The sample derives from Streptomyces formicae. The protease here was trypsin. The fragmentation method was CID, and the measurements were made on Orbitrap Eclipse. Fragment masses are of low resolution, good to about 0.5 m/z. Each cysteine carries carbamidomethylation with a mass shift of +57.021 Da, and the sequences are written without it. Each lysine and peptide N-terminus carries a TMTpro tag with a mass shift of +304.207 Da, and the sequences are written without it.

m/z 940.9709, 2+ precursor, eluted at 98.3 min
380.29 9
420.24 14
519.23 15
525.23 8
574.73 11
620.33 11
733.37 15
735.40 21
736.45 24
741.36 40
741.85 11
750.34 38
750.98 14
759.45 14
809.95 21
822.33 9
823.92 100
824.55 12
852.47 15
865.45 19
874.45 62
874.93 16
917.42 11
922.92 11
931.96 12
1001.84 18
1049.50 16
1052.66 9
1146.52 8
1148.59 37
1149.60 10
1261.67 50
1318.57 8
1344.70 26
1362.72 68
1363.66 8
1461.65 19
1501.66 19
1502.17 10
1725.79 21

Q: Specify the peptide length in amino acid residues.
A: A total of 14 residues.

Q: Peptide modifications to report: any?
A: No, none to report.

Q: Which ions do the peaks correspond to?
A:
- b1, 420.24
- y4, 519.23
- y5, 620.33
- y6, 733.37
- b3, 735.40
- b11-H2O++, 741.36
- b11++, 750.34
- b4, 822.33
- b12++, 823.92
- b13++, 874.45
- b5-H2O, 917.42
- p-H2O++, 931.96
- b7, 1049.50
- y11, 1146.52
- b8, 1148.59
- b8 13C, 1149.60
- b9, 1261.67
- b10-H2O, 1344.70
- b10, 1362.72
- b10 13C, 1363.66
- y13, 1461.65

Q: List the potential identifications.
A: DWESLGGVLTHFTD (99%)

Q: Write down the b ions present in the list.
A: b1, b3, b4, b7, b8, b9, b10, b11, b12 and b13.

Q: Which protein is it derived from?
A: Putative sialidase (KY5_7050c, A0A291QKH3), residues 607 to 620.

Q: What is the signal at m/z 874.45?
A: For m/z 874.45, the assignment is b13++: the first 13 residues (DWESLGGVLTHFT), charge 2+.